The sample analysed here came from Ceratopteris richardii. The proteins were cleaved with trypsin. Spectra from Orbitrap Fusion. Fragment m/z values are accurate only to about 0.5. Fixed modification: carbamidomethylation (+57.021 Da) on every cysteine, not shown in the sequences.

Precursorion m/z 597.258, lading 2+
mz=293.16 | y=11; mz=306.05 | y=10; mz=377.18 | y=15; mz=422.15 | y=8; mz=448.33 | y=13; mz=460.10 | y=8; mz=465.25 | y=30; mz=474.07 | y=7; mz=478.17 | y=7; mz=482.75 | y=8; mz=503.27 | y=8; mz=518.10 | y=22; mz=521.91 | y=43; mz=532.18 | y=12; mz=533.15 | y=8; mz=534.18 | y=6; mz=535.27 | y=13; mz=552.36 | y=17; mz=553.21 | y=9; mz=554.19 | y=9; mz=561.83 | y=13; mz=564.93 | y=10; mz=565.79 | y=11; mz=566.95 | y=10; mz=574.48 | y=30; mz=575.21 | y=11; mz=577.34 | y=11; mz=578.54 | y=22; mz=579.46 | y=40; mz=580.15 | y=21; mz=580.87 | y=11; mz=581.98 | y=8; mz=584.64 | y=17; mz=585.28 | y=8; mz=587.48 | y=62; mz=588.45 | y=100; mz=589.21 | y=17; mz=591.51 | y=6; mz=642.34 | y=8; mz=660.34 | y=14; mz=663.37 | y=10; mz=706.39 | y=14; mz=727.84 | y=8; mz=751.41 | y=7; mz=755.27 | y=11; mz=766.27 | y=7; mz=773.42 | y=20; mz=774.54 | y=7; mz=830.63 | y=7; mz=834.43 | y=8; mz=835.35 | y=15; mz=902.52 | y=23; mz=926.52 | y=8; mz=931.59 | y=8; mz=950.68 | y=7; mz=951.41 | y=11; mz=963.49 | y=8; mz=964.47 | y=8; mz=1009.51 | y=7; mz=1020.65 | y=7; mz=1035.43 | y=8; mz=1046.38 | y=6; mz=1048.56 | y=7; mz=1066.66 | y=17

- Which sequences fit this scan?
  SAAEEEEAAMR (confidence 99%)

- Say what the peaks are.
  y2 = 306.05; y3 = 377.18; y4 = 448.33; y8++ = 482.75; y5 = 577.34; parent-H2O++ = 588.45; y6 = 706.39; y7 = 835.35; y9 = 1035.43

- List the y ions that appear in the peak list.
  y2, y3, y4, y5, y6, y7, y8 and y9.

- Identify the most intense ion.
  For m/z 588.45, the assignment is parent-H2O++: the whole peptide after loss of water.

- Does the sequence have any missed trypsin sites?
  Zero.

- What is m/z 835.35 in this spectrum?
  The annotation at m/z 835.35 is y7, which stands for the last 7 residues (EEEAAMR), charge 1+.